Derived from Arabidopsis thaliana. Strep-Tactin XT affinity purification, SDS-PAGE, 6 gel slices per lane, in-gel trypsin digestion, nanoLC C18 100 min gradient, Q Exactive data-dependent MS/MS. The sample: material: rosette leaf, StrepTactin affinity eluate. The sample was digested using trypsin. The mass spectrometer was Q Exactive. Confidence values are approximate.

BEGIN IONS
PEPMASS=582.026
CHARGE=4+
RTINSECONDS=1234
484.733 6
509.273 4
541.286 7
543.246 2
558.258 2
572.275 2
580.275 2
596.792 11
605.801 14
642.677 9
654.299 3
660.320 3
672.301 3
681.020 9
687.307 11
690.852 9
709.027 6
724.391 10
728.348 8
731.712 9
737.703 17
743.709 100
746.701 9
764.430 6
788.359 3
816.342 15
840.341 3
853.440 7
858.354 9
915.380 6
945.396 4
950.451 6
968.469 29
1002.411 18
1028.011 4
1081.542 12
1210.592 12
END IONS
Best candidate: SGGERAEEEGIEIDESKFTNK
Conf.: high, 99%
Modified residues: none
Molecular formula: C96H153N27O40
Calculated monoisotopic mass: 2324.0768 Da
Matched intensity: 48%
Cleavages seen: 12 of 20
Precursor neutral mass: 2324.075 Da
Stretches of unproven order: G2-A6, S16-K17, F18-K21
Peak annotations: 484.733 [y8^2+]; 509.273 [y4]; 541.286 [y9^2+]; 558.258 [b6]; 596.792 [y10-H2O^2+]; 605.801 [y10^2+]; 687.307 [b7]; 690.852 [y12^2+]; 724.391 [y6]; 746.701 [y20^3+]; 816.342 [b8]; 853.440 [y7]; 945.396 [b9]; 950.451 [y8-H2O]; 968.469 [y8]; 1002.411 [b10]; 1081.542 [y9]; 1210.592 [y10]